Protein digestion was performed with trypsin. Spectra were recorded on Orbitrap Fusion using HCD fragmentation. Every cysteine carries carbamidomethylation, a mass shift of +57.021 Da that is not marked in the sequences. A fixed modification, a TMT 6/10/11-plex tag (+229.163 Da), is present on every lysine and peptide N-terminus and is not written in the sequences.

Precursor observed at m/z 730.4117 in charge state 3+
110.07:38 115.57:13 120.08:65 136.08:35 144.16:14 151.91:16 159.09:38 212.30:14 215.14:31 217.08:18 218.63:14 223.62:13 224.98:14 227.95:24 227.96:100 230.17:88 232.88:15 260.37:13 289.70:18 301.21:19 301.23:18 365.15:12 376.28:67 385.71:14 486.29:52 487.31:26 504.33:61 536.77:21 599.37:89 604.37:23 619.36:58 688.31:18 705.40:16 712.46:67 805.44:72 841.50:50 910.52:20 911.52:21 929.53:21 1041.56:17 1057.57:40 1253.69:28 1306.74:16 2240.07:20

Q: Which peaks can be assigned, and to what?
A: b(3)+ at 599.37; whole tag at 230.17; y(4)+ at 805.44; b(4)+ at 712.46; y(1)+ at 376.28; y(2)+ at 504.33; y(3)+ at 619.36; b(2)+ at 486.29; b(5)+ at 841.50; b(7)+ at 1057.57; imm(W) at 159.09; internal IT at 215.14; b(9)-H2O+ at 1253.69; y(2)-NH3+ at 487.31; b(6)-H2O+ 13C at 911.52; b(6)-H2O+ at 910.52; internal ES at 217.08

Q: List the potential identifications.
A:
#1 QQILESEITIWDQK | almost certain, 99%

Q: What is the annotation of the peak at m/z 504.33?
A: The peak at m/z 504.33 is the ion y(2)+, which here means the last 2 residues (QK), charge 1+.

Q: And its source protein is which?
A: Karst, isoform E (kst, A8JNJ6), residues 1594 to 1607.